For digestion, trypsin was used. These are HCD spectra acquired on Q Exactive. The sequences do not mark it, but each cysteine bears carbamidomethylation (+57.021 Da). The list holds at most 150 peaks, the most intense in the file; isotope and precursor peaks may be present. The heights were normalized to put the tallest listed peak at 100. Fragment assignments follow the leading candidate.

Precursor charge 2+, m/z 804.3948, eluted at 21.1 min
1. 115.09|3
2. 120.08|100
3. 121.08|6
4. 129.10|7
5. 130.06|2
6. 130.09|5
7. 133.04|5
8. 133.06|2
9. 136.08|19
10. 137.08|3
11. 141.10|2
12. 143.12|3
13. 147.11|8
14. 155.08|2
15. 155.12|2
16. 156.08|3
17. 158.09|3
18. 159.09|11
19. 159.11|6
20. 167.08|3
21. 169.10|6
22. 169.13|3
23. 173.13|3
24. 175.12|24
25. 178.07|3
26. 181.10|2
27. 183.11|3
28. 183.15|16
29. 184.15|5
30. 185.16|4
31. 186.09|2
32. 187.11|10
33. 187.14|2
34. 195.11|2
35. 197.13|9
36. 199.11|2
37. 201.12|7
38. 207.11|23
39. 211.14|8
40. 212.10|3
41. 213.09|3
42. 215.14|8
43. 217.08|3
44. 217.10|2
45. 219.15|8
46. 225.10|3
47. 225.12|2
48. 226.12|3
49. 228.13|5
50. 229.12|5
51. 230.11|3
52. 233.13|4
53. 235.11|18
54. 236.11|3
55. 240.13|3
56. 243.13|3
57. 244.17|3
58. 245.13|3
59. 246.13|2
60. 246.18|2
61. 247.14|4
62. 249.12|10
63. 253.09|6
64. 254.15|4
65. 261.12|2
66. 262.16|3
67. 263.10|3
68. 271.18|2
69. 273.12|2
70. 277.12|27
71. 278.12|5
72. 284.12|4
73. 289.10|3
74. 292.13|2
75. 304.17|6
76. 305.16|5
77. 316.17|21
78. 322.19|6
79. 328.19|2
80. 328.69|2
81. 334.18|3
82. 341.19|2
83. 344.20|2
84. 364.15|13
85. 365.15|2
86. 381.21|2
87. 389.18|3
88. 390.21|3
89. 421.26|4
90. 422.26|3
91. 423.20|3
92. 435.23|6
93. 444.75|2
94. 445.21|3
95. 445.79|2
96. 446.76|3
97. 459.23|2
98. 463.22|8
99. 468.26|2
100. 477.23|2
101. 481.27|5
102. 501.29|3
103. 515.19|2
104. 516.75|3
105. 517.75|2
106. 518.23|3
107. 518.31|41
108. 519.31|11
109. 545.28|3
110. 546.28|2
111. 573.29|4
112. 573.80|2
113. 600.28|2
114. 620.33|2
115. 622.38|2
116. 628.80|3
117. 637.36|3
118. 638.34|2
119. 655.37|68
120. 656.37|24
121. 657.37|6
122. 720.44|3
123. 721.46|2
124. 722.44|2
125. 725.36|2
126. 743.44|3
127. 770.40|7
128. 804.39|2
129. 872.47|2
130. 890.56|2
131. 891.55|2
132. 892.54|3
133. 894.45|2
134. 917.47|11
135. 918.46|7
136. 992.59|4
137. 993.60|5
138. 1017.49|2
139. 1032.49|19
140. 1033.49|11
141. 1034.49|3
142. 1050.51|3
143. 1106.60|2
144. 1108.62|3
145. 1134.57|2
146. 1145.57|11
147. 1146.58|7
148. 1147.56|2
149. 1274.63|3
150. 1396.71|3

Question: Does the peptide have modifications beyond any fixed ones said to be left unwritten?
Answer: No, none to report.

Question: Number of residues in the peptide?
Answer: The peptide has 13 residues.

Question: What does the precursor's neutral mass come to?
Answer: M = (m/z − 1.00728) × 2 = 1606.775 Da.

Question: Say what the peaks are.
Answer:
| m/z | ion |
|---|---|
| 175.12 | y1 |
| 322.19 | y2 |
| 421.26 | y3 |
| 518.31 | y4 |
| 655.37 | y5 |
| 770.40 | y6 |
| 917.47 | y7 |
| 1032.49 | y8 |
| 516.75 | y8^2 |
| 1145.57 | y9 |
| 573.29 | y9^2 |
| 1274.63 | y10 |
| 187.11 | b2 |
| 334.18 | b3 |
| 463.22 | b4 |
| 158.09 | y1-NH3 |
| 305.16 | y2-NH3 |
| 501.29 | y4-NH3 |
| 638.34 | y5-NH3 |
| 628.80 | y10-H2O^2 |
| 169.10 | b2-H2O |
| 316.17 | b3-H2O |
| 445.21 | b4-H2O |
| 159.11 | a2 |
| 435.23 | a4 |
| 804.39 | p^2 |
| 169.13 | internal PV-CO |
| 197.13 | internal PV |
| 201.12 | internal ID-CO |
| 207.11 | internal SF-CO |
| 215.14 | internal EI-CO |
| 217.10 | internal SF-H2O |
| 219.15 | internal VF-CO |
| 225.10 | internal DH-CO |
| 225.12 | internal EI-H2O |
| 229.12 | internal ID |
| 235.11 | internal SF |
| 243.13 | internal EI |
| 247.14 | internal VF |
| 249.12 | internal FE-CO |
| 253.09 | internal DH |
| 263.10 | internal DF |
| 277.12 | internal FE |
| 344.20 | internal PVF |
| 364.15 | internal SFE |
| 390.21 | internal FEI |
| 477.23 | internal SFEI |
| 515.19 | internal DFDH |
| 120.08 | immonium F |
| 121.08 | immonium F M+1 |
| 236.11 | internal SF M+1 |
| 278.12 | internal FE M+1 |
| 365.15 | internal SFE M+1 |
| 519.31 | y4 M+1 |
| 573.80 | y9^2 M+1 |
| 656.37 | y5 M+1 |
| 657.37 | y5 M+2 |
| 1033.49 | y8 M+1 |
| 1034.49 | y8 M+2 |
| 1146.58 | y9 M+1 |

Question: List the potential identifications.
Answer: VSFEIDFDHPVFR
Assignment confidence: 0.99

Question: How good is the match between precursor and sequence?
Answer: Computed m/z 804.3963, giving -1.8 ppm error.

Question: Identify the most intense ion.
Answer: The signal at m/z 120.08 corresponds to immonium F, namely the immonium ion of phenylalanine.